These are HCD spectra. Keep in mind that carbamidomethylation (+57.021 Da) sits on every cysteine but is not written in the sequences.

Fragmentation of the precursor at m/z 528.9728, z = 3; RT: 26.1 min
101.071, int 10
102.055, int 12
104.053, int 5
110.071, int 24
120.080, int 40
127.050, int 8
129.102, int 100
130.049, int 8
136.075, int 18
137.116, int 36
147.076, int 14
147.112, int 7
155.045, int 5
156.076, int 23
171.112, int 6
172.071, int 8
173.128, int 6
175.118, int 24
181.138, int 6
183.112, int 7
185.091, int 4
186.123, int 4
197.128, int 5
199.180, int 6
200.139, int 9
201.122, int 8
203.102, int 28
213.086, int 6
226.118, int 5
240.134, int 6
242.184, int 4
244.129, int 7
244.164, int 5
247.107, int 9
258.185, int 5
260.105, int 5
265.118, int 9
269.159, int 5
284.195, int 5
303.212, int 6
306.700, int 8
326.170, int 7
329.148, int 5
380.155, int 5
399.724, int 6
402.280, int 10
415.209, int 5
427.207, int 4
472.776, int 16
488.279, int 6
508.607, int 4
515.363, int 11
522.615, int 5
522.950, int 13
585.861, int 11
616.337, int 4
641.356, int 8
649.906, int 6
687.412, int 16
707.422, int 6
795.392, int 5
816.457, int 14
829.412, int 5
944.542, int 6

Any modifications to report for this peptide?
No, nothing to report.

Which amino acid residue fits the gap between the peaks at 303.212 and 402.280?
Taking the difference yields 99.068, in agreement with valine (V), residue mass 99.068.

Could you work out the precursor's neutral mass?
By the relation M = (m/z − 1.00728) × 3, M is 1583.897 Da.

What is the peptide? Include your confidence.
GNDKLIKEGDIVKR (0.99)

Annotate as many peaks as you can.
| m/z | ion |
|---|---|
| 102.055 | imm(E) |
| 155.045 | b2-NH3+ |
| 172.071 | b2+ |
| 175.118 | y1+ |
| 258.185 | y4++ |
| 303.212 | y2+ |
| 399.724 | y7-H2O++ |
| 402.280 | y3+ |
| 472.776 | y8++ |
| 515.363 | y4+ |
| 585.861 | y10++ |
| 641.356 | b6+ |
| 649.906 | y11++ |
| 687.412 | y6+ |
| 707.422 | y12++ |
| 816.457 | y7+ |
| 944.542 | y8+ |

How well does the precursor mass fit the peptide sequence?
Taking 528.9738 as the calculated m/z, the error equals -1.8 ppm.

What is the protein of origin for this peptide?
ATP synthase F(1) complex subunit alpha, mitochondrial (ATP5F1A, P25705), residues 120 to 133.

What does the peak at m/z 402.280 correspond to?
The peak at m/z 402.280 is the ion y3+, which here means the last 3 residues (VKR), charge 1+.

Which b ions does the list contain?
b2 and b6.